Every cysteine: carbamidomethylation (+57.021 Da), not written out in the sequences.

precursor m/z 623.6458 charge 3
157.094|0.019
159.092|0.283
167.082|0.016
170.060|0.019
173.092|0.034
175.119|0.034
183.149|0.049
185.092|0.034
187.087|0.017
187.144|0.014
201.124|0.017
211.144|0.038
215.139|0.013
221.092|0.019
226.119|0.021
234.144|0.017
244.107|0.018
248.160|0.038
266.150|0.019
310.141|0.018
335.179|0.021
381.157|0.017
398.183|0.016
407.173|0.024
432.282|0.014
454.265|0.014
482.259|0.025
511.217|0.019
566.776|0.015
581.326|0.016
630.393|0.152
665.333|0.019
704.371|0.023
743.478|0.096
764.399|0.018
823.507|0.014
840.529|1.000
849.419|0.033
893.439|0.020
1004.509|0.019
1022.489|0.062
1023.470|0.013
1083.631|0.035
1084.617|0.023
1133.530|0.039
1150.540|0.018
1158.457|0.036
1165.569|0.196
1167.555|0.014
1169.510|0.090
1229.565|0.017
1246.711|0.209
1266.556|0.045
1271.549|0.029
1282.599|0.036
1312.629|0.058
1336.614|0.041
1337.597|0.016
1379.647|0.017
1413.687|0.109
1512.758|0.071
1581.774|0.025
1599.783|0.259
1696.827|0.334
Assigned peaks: b2+ 173.092, y2+ 248.160, y4+ 432.282, y10+ 1165.569, y11+ 1312.629, y12+ 1413.687, y13+ 1512.758, y14-H2O+ 1581.774, y14+ 1599.783, y15+ 1696.827
Top hit: ATPSVTFPQDELEALTK with a sodium ion in place of a proton (+21.982 Da) (unlocalised)
Confidence: very likely
Precursor neutral mass: 1867.916 Da

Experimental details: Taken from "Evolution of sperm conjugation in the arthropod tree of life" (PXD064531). Protease: trypsin. Note that the instrument was Orbitrap Fusion Lumos.